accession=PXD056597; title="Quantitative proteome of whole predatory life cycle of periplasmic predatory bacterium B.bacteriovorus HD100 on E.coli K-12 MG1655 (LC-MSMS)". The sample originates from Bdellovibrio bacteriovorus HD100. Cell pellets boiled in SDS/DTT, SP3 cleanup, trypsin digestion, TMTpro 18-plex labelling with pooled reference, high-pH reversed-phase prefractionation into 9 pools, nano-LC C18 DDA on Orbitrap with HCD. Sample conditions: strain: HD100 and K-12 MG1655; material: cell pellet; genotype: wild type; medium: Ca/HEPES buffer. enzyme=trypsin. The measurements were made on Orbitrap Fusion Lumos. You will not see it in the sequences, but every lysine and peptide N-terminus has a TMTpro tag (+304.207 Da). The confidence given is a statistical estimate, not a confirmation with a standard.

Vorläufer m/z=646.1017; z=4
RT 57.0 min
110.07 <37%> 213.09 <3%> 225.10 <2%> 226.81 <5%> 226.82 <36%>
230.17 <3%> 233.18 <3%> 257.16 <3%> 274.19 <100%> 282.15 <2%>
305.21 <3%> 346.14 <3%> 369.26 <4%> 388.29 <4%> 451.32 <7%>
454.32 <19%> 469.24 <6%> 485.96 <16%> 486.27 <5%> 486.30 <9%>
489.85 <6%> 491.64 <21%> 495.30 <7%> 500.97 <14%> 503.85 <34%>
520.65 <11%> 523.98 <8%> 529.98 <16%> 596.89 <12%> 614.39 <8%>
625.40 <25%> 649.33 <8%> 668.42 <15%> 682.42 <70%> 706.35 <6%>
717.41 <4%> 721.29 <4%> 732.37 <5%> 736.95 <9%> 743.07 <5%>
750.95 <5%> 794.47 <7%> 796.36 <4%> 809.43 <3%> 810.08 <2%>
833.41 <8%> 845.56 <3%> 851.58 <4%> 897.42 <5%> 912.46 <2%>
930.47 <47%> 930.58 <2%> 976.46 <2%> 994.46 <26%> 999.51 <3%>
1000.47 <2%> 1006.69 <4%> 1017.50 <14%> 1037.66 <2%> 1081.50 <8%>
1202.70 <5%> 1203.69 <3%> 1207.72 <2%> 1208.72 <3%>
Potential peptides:
- KVAVWGNHSPTM[+15.9949]YPDVR (prob. 99%)
Modifications: oxidation on M12
Molecular formula: C104[13C]14H183N27[15N]4O31S
Calculated mass: 2580.3768 Da
Precursor mass error: +0.3 ppm
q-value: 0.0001
Species: Bdellovibrio bacteriovorus
Fragment annotation: 110.07: imm. H | 213.09: PD internal | 225.10: HS internal | 257.16: y2-NH3 | 274.19: y2 | 305.21: whole tag | 346.14: PTM[+15.9949] internal | 369.26: b1++ | 454.32: b3++ | 469.24: y4-NH3 | 486.27: y4 | 500.97: b8+++ | 503.85: b4++ | 529.98: b9+++ | 596.89: b5++ | 625.40: b6++ | 649.33: y5 | 682.42: b7++ | 721.29: PTM[+15.9949]YPD internal | 732.37: y6-CH4SO | 750.95: b8++ | 794.47: b9++ | 796.36: y6 | 833.41: y7-CH4SO | 897.42: y7 | 930.47: y8-CH4SO | 976.46: y8-H2O | 994.46: y8 | 1006.69: b4 | 1017.50: y9-CH4SO | 1081.50: y9